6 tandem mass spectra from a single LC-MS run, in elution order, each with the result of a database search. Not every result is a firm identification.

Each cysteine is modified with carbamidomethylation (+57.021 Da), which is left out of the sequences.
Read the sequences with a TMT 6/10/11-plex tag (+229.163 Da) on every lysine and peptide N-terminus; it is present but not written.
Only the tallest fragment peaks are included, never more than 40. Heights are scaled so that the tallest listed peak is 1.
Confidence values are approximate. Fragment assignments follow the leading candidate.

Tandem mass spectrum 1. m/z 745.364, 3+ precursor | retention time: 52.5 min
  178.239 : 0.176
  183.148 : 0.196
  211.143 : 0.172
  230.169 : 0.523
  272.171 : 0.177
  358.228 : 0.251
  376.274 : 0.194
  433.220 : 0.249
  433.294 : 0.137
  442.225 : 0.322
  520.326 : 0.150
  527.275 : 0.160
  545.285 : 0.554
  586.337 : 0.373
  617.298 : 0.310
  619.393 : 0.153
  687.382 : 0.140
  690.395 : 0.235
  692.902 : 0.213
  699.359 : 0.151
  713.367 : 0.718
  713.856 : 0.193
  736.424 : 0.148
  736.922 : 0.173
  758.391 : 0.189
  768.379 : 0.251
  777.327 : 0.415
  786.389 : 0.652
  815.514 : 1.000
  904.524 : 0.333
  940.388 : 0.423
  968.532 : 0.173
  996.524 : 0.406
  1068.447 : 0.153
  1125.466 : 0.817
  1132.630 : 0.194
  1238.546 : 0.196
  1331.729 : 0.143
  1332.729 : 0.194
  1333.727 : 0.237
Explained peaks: 272.171 y2 +PR | 617.298 y6 | 777.327 y7 +C | 940.388 y8 +Y | 1068.447 y9 +Q | 1125.466 y10 +G | 1238.546 y11 +I | 545.285 b4 | 699.359 b6 +PG | 786.389 b7 +S | 996.524 b9 +PL | 527.275 b4-H2O | 768.379 b7-H2O | 758.391 a7 | 968.532 a9 | 230.169 tag ion
Possible sequences:
- NGGSPGSPLIGQYCGSSNPR	high
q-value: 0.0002
From protein: Cubilin (CUBN, A0ABI7YTC7)
Stretches of unproven order: N1-S4, P5-G6, P8-L9, G15-N18, P19-R20

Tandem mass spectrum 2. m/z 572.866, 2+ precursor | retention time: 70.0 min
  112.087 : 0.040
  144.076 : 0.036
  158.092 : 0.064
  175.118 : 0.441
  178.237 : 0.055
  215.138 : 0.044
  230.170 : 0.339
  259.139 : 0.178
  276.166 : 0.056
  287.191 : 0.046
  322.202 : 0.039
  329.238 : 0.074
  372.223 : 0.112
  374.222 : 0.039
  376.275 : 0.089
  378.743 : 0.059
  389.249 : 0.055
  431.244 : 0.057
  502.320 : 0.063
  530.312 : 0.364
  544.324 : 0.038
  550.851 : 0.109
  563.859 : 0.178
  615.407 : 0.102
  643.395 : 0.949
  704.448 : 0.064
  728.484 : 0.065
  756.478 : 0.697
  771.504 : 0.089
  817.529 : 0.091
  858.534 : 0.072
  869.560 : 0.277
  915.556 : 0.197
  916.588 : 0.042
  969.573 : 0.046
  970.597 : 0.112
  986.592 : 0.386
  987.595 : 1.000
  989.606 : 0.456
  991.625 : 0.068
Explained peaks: 175.118 y1 +R | 276.166 y2 +T | 389.249 y3 +L | 771.504 y7 | 858.534 y8 +S | 287.191 b1 +G | 374.222 b2 +S | 431.244 b3 +G | 530.312 b4 +V | 643.395 b5 +L | 756.478 b6 +I | 869.560 b7 +L | 158.092 y1-NH3 | 259.139 y2-NH3 | 372.223 y3-NH3 | 502.320 a4 | 728.484 a6 | 563.859 parent-H2O++ | 215.138 internal LT | 112.087 immonium R-NH3 | 230.170 tag ion
Possible sequences:
- GSGVLILTR	high
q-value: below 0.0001
From protein: D-aspartate oxidase (DDO, A0ABI7VYI5)
Stretches of unproven order: none

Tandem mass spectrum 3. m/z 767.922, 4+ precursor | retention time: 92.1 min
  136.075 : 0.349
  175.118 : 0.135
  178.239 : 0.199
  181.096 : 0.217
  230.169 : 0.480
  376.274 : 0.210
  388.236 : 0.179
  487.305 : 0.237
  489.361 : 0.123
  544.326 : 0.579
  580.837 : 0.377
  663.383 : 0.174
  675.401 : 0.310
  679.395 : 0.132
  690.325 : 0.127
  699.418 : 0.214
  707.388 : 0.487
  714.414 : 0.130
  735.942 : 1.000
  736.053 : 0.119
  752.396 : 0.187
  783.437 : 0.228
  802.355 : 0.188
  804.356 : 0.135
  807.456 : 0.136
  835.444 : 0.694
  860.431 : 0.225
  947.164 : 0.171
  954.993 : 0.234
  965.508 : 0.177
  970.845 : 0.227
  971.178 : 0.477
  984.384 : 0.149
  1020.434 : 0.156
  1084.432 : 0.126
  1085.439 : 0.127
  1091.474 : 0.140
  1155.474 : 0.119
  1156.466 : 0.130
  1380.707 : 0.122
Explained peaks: 376.274 y1 +K | 663.383 y4 +AES | 675.401 y8++ | 783.437 y10++ +TD | 954.993 y13++ +PMD | 690.325 b4 | 580.837 b6++ +LK | 752.396 b9++ +PMD | 860.431 b11++ +TD | 736.053 b13+++ +KE | 230.169 tag ion
Possible sequences:
- MAEELKPMDTDKESIAESK	fairly high
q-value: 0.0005
From protein: GH84 domain-containing protein (OGA, A0ABI7X6M0)
Stretches of unproven order: M1-E4, L5-K6, P7-D9, T10-D11, K12-E13, S14-I15, A16-S18

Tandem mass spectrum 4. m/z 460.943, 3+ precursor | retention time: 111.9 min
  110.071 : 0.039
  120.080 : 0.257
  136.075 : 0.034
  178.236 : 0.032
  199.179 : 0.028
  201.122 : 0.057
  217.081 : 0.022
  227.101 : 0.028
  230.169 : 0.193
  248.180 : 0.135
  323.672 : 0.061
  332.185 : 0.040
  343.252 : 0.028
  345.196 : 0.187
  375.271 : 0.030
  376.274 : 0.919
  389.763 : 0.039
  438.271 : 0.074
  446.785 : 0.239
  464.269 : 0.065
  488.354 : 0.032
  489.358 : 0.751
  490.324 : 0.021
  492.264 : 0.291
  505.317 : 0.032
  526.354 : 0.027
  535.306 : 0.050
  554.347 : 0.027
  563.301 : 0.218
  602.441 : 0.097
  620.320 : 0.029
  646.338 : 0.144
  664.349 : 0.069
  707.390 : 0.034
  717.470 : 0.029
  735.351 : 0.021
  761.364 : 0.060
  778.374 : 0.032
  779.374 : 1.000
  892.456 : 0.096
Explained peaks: 376.274 y1 +K | 489.358 y2 +I | 602.441 y3 +I | 717.470 y4 +D | 345.196 b1 +D | 492.264 b2 +F | 563.301 b3 +A | 664.349 b4 +T | 779.374 b5 +D | 892.456 b6 +I | 646.338 b4-H2O | 761.364 b5-H2O | 464.269 a2 | 535.306 a3 | 217.081 internal TD | 120.080 immonium F | 230.169 tag ion
Possible sequences:
- DFATDIIK	high
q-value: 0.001
From protein: inorganic diphosphatase (PPA1, A0ABI7YW96)
Stretches of unproven order: none

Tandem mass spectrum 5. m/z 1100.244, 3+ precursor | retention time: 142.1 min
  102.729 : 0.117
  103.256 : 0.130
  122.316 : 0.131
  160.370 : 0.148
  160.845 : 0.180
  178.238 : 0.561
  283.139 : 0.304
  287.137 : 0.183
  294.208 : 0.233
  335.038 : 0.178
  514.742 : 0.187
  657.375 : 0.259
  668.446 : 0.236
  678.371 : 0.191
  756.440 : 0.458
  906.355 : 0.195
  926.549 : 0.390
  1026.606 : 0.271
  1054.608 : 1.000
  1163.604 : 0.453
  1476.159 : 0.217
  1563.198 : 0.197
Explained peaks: 1163.604 y8 | 657.375 b4 | 756.440 b5 +V | 926.549 b7 +GL | 1054.608 b8 +Q | 1026.606 a8 | 283.139 internal QPG
Possible sequences:
- AEVQVGLQPGQAEQLAASEPNWMTTGK	low

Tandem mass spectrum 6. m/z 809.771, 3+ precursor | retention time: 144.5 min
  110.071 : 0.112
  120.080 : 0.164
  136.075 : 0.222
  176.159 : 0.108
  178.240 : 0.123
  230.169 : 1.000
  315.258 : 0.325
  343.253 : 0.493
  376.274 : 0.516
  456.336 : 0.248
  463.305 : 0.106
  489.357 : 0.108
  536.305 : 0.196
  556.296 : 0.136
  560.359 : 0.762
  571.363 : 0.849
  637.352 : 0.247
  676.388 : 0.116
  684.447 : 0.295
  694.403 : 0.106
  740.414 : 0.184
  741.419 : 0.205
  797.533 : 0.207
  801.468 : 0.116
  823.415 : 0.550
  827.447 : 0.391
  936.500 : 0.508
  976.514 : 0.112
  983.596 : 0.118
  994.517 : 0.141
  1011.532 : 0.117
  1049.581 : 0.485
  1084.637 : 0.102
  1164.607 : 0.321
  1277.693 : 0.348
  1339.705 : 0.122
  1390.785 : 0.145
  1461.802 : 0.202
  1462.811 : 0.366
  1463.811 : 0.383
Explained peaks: 376.274 y1 +K | 463.305 y2 +S | 560.359 y3 +P | 976.514 y7 | 936.500 y16++ | 556.296 b2 +YY | 740.414 b4 +IA | 827.447 b5 +S | 1011.532 b7 +PS | 136.075 immonium Y | 230.169 tag ion
Possible sequences:
- YYIASPSVLDITAEDPSK	fairly high
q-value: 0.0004
From protein: Histone acetyltransferase type B catalytic subunit (HAT1, A0ABI7Z8Y9)
Stretches of unproven order: Y1-Y2, I3-A4, P6-S7, V8-I11, T12-D15
Probable co-eluting peptide: ILDILGETCK (2+), giving 456.336 b2 | 536.305 y2 | 571.363 b3 | 637.352 y3 | 684.447 b4 | 797.533 b5 | 823.415 y5 | 983.596 b7 | 1049.581 y7 | 1084.637 b8 | 1164.607 y8 | 1277.693 y9

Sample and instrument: The sample was obtained from Felis catus. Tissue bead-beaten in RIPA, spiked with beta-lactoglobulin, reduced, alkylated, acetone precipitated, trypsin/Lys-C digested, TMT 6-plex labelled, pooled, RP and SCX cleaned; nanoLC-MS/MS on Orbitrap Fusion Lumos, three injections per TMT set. The sample: material: kidney cortex. Cleaved with trypsin. Instrument: Orbitrap Fusion Lumos.